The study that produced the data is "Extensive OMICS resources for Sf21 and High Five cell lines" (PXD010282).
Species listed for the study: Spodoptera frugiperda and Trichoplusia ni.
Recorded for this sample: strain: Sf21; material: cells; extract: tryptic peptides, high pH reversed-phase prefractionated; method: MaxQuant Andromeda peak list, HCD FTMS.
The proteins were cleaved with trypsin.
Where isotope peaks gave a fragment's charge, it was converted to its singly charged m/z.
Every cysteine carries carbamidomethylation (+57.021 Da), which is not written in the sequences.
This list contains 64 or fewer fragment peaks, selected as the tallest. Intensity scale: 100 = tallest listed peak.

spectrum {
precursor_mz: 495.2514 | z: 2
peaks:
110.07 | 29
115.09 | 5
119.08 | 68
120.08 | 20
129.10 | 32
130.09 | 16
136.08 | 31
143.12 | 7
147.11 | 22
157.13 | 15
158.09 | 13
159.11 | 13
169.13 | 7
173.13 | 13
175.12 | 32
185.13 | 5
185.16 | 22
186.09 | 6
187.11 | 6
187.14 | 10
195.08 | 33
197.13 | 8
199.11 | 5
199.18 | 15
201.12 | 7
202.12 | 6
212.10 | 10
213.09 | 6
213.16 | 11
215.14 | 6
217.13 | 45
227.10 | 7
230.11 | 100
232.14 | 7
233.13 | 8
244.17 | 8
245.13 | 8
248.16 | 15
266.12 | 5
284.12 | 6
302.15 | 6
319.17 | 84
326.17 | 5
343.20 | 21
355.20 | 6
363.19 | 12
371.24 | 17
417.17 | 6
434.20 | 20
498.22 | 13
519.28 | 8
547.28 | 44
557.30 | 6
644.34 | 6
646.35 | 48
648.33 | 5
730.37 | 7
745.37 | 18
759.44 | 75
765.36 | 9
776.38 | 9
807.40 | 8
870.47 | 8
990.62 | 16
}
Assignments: 147.11 y1 +K, 248.16 y2 +T, 363.19 y3 +D, 519.28 y5 +GV, 745.37 y7 +PE, 245.13 b2 +PF, 129.10 y1-H2O, 130.09 y1-NH3, 217.13 a2, 120.08 F immonium
Likeliest peptide: PFPEGVDTK
Certainty: 90%
Theoretical neutral mass: 988.4866 Da
Precursor error: +1.7 ppm
Intensity explained: 17%